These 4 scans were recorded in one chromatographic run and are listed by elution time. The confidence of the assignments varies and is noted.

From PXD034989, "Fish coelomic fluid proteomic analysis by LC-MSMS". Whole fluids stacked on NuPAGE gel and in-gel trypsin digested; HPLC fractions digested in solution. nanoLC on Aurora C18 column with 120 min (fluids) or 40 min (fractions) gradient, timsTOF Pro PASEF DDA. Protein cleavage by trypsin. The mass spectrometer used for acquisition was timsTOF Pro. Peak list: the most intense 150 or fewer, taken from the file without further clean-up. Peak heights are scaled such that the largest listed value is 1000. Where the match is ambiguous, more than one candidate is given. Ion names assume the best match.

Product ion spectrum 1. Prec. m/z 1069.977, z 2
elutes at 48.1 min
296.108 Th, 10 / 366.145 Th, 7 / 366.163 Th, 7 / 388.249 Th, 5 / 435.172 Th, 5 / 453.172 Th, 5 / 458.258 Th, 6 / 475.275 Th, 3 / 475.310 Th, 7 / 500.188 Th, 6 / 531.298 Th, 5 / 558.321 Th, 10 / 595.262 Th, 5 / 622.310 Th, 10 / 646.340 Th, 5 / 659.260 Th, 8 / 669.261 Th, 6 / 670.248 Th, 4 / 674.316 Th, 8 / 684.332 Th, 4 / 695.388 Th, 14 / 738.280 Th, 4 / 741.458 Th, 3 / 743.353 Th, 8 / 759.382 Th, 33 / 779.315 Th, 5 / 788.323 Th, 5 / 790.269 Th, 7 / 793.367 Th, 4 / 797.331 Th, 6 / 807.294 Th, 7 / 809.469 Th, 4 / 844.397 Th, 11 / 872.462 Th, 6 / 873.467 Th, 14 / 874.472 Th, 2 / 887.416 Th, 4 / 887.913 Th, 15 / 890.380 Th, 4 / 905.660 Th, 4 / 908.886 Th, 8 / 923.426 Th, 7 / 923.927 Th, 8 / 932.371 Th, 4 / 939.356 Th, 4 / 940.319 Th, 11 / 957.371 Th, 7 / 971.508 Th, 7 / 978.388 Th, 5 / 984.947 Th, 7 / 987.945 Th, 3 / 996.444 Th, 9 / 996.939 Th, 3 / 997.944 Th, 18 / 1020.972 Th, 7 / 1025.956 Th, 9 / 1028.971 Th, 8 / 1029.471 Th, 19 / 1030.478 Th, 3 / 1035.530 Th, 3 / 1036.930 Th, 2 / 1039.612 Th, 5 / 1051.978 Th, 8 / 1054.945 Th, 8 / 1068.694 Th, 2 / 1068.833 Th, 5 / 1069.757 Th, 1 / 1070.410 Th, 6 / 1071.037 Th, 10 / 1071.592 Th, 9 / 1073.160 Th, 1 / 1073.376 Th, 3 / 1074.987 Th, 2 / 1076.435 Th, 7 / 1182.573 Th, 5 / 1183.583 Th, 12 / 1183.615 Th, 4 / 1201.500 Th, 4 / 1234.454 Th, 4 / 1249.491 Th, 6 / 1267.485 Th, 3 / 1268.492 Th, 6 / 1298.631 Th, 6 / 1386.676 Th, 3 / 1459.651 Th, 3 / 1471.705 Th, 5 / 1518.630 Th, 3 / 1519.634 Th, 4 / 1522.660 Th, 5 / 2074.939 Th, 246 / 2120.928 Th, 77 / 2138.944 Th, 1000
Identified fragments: 388.249: y3 | 759.382: y6 | 872.462: y7 | 1035.530: y8 | 793.367: y13^2 | 887.416: y15^2 | 996.444: y17^2 | 366.145: b3 | 453.172: b4 | 669.261: b6 | 957.371: b9 | 1267.485: b11 | 458.258: y4-NH3 | 558.321: y5-CH4SO | 695.388: y6-CH4SO | 987.945: y17-NH3^2 | 435.172: b4-H2O | 738.280: b7-H2O | 939.356: b9-H2O | 940.319: b9-NH3 | 1249.491: b11-H2O | 2138.944: parent | 996.939: y17^2 isotope
Interpretation: FM(ox)ASTDSSNFYLHM(ox)SQLK 0.60

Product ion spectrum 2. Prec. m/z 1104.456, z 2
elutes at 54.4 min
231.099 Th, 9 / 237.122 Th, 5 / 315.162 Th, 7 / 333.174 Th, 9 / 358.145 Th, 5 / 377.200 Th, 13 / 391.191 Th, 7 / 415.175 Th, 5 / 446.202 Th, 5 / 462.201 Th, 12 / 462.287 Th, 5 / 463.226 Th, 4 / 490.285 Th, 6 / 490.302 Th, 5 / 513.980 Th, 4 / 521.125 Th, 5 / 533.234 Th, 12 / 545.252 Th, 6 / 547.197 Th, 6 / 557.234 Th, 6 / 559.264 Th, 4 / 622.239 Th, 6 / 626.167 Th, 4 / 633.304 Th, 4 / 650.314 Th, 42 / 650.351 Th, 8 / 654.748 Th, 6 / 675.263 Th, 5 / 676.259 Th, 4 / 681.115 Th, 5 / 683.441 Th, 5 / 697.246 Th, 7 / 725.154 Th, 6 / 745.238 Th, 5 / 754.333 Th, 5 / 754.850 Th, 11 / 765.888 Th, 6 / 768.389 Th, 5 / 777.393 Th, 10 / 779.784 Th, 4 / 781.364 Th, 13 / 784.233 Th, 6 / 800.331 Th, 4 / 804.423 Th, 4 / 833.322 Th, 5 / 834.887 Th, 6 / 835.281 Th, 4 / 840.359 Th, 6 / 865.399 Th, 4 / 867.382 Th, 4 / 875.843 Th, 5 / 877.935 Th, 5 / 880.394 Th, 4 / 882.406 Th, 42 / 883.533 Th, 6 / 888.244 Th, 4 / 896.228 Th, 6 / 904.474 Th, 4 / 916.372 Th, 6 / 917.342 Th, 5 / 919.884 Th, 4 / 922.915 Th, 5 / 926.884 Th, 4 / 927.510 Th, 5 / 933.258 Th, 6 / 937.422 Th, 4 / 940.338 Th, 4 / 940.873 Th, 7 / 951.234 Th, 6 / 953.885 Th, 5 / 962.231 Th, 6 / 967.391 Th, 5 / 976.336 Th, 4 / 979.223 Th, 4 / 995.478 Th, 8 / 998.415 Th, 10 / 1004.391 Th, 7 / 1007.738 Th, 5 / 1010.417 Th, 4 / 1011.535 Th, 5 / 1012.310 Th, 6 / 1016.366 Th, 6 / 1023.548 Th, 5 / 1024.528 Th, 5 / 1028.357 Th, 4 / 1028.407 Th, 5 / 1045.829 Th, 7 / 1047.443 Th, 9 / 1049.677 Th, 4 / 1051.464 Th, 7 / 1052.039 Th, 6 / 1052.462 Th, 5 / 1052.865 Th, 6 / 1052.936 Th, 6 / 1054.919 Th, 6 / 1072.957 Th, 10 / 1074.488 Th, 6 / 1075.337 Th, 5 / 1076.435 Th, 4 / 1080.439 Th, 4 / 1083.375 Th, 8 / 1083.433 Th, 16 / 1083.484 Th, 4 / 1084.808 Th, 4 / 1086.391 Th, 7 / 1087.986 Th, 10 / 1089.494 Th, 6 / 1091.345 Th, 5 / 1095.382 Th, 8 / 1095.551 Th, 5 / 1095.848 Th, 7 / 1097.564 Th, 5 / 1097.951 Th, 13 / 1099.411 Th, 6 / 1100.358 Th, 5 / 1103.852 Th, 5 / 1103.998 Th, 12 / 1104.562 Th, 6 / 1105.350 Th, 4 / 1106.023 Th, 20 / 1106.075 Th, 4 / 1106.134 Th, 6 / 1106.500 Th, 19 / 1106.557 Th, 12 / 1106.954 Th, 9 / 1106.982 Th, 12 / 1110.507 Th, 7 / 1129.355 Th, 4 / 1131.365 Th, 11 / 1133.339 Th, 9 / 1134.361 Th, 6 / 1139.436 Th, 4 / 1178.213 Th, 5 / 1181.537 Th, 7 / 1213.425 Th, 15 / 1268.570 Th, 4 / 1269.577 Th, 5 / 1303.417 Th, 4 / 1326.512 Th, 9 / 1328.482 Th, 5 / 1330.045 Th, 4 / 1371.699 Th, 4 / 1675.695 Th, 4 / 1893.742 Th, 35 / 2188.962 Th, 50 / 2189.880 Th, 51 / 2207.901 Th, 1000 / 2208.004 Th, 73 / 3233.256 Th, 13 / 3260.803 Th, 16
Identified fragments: 377.200: y3 | 490.285: y4 | 650.314: y5 | 781.364: y6 | 882.406: y7 | 995.478: y8 | 1110.507: y9 | 1181.537: y10 | 1268.570: y11 | 1675.695: y14 | 1893.742: y16 | 1047.443: y18^2 | 315.162: b3 | 462.201: b4 | 533.234: b5 | 940.338: b8 | 1213.425: b11 | 1326.512: b12 | 675.263: b6-H2O | 835.281: b7-H2O | 2207.901: parent | 1269.577: y11 isotope
Interpretation: NTVM(ox)AC(cam)C(cam)SSADITMC(cam)LTEK 0.90
Formula: C85H146N24O34S5

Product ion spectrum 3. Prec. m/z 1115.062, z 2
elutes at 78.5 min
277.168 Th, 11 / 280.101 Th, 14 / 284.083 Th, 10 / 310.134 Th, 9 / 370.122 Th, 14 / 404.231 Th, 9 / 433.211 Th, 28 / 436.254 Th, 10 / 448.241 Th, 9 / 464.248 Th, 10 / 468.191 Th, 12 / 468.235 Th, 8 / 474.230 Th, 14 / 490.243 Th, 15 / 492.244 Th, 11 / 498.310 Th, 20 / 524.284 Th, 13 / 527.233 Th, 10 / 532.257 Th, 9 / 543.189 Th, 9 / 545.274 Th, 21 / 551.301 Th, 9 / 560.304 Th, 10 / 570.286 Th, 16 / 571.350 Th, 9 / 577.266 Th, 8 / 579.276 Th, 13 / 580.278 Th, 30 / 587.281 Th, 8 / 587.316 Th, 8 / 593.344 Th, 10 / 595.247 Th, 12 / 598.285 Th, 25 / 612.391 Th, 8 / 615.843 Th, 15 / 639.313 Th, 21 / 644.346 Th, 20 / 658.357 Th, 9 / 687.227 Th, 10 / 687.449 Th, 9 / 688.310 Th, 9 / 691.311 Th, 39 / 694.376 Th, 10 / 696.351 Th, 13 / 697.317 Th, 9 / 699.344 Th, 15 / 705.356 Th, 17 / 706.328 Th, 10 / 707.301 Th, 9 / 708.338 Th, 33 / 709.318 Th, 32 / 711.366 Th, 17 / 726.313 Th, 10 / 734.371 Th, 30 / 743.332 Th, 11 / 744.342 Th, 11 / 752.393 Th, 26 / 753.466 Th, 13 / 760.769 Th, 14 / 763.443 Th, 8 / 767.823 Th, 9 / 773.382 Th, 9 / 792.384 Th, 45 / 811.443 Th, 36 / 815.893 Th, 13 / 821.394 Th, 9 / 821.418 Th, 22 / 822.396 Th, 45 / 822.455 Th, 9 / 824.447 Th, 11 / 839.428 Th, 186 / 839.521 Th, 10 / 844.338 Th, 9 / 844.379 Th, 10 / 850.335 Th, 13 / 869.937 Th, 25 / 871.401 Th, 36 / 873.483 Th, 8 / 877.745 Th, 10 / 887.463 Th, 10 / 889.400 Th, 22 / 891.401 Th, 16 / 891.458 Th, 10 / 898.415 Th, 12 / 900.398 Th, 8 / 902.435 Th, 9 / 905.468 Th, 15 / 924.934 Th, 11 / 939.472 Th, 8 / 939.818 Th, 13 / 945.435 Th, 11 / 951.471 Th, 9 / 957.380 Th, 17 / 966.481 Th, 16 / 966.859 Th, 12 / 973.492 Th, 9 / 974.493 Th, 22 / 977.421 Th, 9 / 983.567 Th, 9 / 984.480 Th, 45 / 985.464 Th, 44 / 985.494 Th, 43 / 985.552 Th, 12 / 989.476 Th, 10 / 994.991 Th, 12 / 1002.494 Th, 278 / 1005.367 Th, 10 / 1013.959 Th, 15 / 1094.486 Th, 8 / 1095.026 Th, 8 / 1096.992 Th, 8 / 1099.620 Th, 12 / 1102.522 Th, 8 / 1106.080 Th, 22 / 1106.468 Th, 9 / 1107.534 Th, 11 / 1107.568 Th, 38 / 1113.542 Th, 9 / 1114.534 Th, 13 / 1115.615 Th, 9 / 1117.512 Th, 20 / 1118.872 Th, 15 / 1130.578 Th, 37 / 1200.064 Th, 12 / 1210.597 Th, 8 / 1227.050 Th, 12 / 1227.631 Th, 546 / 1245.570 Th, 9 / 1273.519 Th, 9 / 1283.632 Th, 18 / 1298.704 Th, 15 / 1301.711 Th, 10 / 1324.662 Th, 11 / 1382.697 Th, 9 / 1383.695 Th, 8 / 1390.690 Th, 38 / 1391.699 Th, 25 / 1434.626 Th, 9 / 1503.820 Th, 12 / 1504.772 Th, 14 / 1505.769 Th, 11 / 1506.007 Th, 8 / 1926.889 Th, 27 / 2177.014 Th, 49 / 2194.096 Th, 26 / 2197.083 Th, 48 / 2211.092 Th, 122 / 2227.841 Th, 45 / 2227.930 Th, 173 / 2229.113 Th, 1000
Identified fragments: 705.356: y6 | 792.384: y7 | 905.468: y8 | 1130.578: y10 | 1227.631: y11 | 1390.690: y12 | 752.393: y13^2 | 492.244: b4 | 579.276: b5 | 839.428: b7 | 1002.494: b8 | 1324.662: b11 | 887.463: y8-H2O | 1210.597: y11-NH3 | 474.230: b4-H2O | 708.338: b6-H2O | 709.318: b6-NH3 | 821.418: b7-H2O | 822.396: b7-NH3 | 984.480: b8-H2O | 985.464: b8-NH3 | 464.248: a4 | 974.493: a8 | 2229.113: parent | 436.254: PPQL internal | 1391.699: y12 isotope
Interpretation: QISYSFLYPPQLSSSQEVR 0.99
Formula: C101H153N25O32

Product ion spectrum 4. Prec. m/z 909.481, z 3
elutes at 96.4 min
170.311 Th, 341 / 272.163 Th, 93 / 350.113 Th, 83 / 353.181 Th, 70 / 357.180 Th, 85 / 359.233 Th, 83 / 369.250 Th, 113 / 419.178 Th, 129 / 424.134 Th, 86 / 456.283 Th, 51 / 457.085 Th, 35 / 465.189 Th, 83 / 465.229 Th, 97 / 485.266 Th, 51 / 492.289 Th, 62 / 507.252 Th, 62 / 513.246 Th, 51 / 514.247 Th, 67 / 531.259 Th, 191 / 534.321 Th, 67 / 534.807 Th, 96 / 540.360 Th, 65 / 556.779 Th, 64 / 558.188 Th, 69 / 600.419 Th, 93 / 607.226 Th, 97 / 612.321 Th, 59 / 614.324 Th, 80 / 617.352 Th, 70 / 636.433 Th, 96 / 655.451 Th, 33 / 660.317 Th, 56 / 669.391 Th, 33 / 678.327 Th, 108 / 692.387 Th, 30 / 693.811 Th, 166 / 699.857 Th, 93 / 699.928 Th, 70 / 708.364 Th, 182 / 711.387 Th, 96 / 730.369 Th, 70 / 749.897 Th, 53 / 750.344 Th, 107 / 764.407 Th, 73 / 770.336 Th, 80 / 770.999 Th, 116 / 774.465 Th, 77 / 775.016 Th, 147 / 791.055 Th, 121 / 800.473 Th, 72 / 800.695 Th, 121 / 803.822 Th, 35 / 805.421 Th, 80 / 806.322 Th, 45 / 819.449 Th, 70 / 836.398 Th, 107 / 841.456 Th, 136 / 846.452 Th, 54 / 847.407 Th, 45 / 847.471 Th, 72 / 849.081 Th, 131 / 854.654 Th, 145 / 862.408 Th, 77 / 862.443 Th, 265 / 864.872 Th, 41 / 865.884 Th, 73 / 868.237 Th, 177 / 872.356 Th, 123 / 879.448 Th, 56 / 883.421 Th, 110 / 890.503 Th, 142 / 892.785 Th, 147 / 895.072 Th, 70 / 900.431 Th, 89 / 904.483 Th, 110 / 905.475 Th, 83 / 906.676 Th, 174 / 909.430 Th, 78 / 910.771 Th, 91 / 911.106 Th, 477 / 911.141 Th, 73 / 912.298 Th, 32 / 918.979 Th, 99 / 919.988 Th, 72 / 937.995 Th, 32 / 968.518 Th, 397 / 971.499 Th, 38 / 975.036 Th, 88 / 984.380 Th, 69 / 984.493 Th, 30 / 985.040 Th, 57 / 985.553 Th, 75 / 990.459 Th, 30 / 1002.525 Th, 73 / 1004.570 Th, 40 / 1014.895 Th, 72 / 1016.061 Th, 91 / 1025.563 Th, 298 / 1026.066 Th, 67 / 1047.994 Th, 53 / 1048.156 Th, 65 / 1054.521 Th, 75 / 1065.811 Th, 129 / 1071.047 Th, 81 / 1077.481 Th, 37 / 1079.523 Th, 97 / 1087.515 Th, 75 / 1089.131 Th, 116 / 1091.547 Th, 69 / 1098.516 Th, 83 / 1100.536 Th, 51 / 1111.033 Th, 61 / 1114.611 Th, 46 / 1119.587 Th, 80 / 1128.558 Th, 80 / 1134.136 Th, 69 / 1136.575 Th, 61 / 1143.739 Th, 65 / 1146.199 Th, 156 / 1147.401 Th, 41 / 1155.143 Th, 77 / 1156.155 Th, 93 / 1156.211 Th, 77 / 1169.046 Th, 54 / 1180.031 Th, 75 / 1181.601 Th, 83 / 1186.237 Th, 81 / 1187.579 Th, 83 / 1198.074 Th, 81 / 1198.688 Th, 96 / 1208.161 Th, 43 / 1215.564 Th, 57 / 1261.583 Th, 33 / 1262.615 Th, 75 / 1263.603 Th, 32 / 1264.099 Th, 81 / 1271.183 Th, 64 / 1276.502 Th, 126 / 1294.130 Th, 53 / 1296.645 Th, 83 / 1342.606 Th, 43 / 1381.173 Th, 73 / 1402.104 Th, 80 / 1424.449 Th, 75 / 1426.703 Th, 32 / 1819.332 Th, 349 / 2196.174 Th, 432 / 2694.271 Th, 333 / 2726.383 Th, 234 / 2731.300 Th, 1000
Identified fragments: 359.233: y7^2 | 774.465: y8 | 805.421: y15^2 | 862.443: y16^2 | 918.979: y17^2 | 968.518: y18^2 | 2196.174: y20 | 1155.143: y21^2 | 531.259: b5 | 678.327: b6 | 1016.061: y19-H2O^2 | 513.246: b5-H2O | 660.317: b6-H2O | 1181.601: b22-H2O^2
Interpretation: GMQTLFLVLNNVC(cam)DHPLGLISGTVK 0.90
Formula: C121H200N32O35S2